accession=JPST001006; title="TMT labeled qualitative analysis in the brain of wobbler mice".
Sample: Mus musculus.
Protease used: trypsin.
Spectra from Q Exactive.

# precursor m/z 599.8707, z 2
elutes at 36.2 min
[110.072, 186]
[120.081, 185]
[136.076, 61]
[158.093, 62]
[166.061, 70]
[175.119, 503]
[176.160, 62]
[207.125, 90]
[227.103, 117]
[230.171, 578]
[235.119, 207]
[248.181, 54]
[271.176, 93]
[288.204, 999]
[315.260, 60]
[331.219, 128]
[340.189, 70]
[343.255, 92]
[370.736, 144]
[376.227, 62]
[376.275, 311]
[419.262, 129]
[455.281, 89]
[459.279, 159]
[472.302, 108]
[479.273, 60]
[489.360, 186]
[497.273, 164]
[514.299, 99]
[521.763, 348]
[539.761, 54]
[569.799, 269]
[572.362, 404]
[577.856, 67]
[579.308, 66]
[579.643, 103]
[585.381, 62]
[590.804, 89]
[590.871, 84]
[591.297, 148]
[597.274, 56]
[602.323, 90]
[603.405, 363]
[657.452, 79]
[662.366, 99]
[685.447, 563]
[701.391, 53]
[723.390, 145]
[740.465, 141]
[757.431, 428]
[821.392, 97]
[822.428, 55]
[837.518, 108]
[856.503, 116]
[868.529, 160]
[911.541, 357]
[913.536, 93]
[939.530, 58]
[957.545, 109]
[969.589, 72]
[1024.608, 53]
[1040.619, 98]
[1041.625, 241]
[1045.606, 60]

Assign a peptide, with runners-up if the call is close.
* (+229.16)-TGAIIPELR (prob. 99%)

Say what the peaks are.
| m/z | ion |
|---|---|
| 288.20 | y2 |
| 230.17 | whole tag |
| 685.45 | b5 |
| 175.12 | y1 |
| 572.36 | b4 |
| 911.54 | b7 |
| 497.27 | y4-NH3 |
| 868.53 | y8 |
| 459.28 | b3 |
| 370.74 | y6²⁺ |
| 740.47 | y6 |
| 331.22 | b1 |
| 514.30 | y4 |
| 271.18 | y2-NH3 |
| 590.87 | prec-H2O²⁺ |
| 657.45 | a5 |
| 340.19 | int IPE |
| 158.09 | y1-NH3 |